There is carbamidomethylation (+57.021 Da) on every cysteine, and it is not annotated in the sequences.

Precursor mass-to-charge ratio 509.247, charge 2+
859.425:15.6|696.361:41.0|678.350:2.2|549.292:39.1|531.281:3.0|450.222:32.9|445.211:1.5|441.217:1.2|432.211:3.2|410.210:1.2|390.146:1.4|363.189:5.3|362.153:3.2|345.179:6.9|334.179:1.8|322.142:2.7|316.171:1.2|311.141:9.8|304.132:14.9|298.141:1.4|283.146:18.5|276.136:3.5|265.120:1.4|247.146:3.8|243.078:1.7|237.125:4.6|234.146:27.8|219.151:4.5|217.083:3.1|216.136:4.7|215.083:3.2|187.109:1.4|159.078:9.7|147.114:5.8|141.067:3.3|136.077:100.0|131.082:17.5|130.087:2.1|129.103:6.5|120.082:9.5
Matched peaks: y1 (147.114); y2 (234.146); y3 (363.189); y4 (450.222); y5 (549.292); y6 (696.361); y7 (859.425); b2 (159.078); b3 (322.142); y1-H2O (129.103); y1-NH3 (130.087); y2-H2O (216.136); y3-H2O (345.179); y4-H2O (432.211); y5-H2O (531.281); y6-H2O (678.350); b2-H2O (141.067); b3-H2O (304.132); a2 (131.082); internal-VS (187.109); internal-SE (217.083); internal-FV-CO (219.151); internal-TY-CO (237.125); internal-FV (247.146); internal-TY (265.120); internal-YF-CO (283.146); internal-YF (311.141); internal-FVS-H2O (316.171); internal-FVS (334.179); internal-YFV (410.210); imm. F (120.082); imm. Y (136.077)
Suggested sequence: GTYFVSESK
Estimated probability: 0.99
Chemical formula: C46H68N10O16 | Calculated mass: 1016.4815 Da | Matched intensity: 96% | Bonds covered: 7 of 8 | Organism: Trichoplusia ni | Residues the ladder does not order: G1-T2

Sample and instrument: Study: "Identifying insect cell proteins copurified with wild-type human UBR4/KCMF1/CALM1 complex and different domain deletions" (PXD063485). Taxon: Trichoplusia ni. The sample: strain: High Five cells; material: purified recombinant human UBR4/KCMF1/CALM1 complex with copurified insect proteins; extract: HisTrap affinity and size-exclusion purification. enzyme=trypsin. Precursors were fragmented using HCD; instrument: Orbitrap Exploris 480.